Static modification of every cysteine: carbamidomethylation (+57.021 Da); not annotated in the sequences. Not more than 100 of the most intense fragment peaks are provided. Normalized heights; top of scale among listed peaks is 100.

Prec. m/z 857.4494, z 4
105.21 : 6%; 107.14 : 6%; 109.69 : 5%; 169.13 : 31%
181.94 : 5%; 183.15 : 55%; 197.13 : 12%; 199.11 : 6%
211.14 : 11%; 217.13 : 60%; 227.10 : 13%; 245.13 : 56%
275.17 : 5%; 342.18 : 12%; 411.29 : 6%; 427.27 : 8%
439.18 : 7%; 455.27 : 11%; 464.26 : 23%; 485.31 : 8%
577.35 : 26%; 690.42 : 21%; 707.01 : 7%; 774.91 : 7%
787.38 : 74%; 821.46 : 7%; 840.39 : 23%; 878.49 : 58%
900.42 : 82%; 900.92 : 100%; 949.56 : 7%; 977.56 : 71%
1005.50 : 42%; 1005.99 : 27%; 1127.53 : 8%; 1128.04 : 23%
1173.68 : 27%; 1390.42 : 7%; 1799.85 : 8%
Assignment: AVVHGILMGVPVPFPIPEPDGCKSGINCPIQK
Posterior probability: 0.90
Modifications: only the fixed ones
Molecular formula: C154H248N40O42S3
Precursor error: +0.7 ppm
Intensity explained: 85%
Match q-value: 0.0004
From protein: NPC intracellular cholesterol transporter 2 (NPC2, P61916)
Residues: 72-103
Protein's organism: Homo sapiens
Neutral mass: 3425.768 Da
Annotated peaks:
  169.13 VP-CO internal
  183.15 PI-CO internal
  197.13 VP internal
  199.11 PE-CO internal
  211.14 PI internal
  217.13 PF-CO internal
  227.10 PE internal
  245.13 PF internal
  275.17 y2
  342.18 PFP internal
  439.18 PEPD internal
  455.27 PFPI internal
  464.26 b5
  485.31 y4
  577.35 b6
  690.42 b7
  787.38 y14++
  821.46 b8
  878.49 b9
  900.42 y16++
  900.92 y16++ 13C
  977.56 b10
  1005.50 y18++
  1173.68 b12
  1799.85 y16

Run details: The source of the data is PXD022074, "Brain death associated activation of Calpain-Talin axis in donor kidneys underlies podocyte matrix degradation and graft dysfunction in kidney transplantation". Sample: Homo sapiens. Recorded for this sample: run type: fraction series; material: kidney cortex biopsy, pooled; fraction: gel slice 21. The peptides come from proteins digested with trypsin. Instrument: Q Exactive HF.